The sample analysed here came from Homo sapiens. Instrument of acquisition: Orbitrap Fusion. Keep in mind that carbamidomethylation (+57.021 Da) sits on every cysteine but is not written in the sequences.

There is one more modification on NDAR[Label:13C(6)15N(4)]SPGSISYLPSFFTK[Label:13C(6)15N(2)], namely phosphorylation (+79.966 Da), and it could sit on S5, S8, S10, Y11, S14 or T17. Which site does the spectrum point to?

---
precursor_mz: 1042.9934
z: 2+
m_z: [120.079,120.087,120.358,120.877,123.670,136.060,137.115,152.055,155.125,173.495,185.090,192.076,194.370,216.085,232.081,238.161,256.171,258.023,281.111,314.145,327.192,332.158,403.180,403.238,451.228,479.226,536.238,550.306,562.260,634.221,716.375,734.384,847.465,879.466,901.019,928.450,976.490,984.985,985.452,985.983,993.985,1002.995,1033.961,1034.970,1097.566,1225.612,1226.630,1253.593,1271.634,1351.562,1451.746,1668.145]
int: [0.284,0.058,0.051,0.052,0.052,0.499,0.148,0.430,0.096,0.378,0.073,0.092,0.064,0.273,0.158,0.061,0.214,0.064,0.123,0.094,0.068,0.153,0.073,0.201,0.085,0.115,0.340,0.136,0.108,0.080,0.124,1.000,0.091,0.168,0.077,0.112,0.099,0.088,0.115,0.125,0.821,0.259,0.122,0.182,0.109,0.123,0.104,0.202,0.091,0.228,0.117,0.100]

S5, not S8, is consistent with b5 at 634.221 and y13 at 1451.746. b5 at 634.221, y9 at 1097.566 and y13 at 1451.746 can be explained by S5 but not by S10. The evidence from b5 at 634.221, y9 at 1097.566 and y13 at 1451.746 fits S5 and not Y11. The modification is placed on S5, which gives NDAR[Label:13C(6)15N(4)]S[Phospho]PGSISYLPSFFTK[Label:13C(6)15N(2)].

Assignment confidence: 98%
Peaks accounted for:
155.125 y1
256.171 y2
403.238 y3
550.306 y4
734.384 y6
847.465 y7
1097.566 y9
1451.746 y13
928.450 y16++
634.221 b5
1351.562 b12
137.115 y1-H2O
238.161 y2-H2O
716.375 y6-H2O
879.466 y16-H3PO4++
536.238 b5-H3PO4
1253.593 b12-H3PO4
993.985 precursor-H3PO4++
1033.961 precursor-H2O++
185.090 int(PS)
314.145 int(PSF-H2O)
332.158 int(PSF)
479.226 int(PSFF)
120.079 imm F